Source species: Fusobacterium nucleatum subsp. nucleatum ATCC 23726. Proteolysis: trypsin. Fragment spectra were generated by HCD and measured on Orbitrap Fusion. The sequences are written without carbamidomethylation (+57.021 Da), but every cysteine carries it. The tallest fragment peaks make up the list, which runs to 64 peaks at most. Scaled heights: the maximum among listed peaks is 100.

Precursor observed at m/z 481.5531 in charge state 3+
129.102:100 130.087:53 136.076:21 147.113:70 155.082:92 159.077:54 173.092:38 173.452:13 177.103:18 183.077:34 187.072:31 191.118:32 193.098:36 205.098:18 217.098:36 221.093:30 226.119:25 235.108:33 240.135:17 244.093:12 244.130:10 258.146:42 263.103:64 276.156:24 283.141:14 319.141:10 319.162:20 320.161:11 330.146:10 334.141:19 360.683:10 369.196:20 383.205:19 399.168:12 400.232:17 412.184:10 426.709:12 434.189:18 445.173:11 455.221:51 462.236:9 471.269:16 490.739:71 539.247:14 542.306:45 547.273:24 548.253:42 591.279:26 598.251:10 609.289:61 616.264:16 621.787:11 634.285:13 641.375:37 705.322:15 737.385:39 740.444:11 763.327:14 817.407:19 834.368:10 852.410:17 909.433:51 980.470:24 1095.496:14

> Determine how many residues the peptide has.
Residues: 13.

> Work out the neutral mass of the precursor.
Neutral mass = 3 × (m/z − 1.00728) = 1441.637 Da.

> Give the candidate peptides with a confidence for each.
EAFDAGDKEGFEK
P(correct): 0.99

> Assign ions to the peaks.
y1-H2O+ at 129.10, y1-NH3+ at 130.09, y1+ at 147.11, internal DA-CO at 159.08, a2+ at 173.09, internal GF-CO at 177.10, b2-H2O+ at 183.08, internal DA at 187.07, internal GF at 205.10, internal FD-CO at 235.11, internal DAG at 244.09, internal DK at 244.13, y2-H2O+ at 258.15, internal FD at 263.10, y2+ at 276.16, a3+ at 320.16, b3-H2O+ at 330.15, internal AFD at 334.14, y6-NH3++ at 360.68, y6++ at 369.20, y7++ at 426.71, b4-H2O+ at 445.17, y8++ at 455.22, y4-H2O+ at 462.24, y9++ at 490.74, y10-H2O++ at 539.25, y10++ at 548.25, y5-H2O+ at 591.28, y5+ at 609.29, y11++ at 621.79, y6+ at 737.39, b8+ at 834.37, y7+ at 852.41, y8+ at 909.43, y9+ at 980.47, y10+ at 1095.50

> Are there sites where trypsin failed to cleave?
Yes: after K8 (1 in all).

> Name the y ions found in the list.
y1, y2, y5, y6, y7, y8, y9, y10 and y11.

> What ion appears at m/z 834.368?
Ion: b8+. m/z: 834.368. Corresponds to the first 8 residues (EAFDAGDK), charge 1+.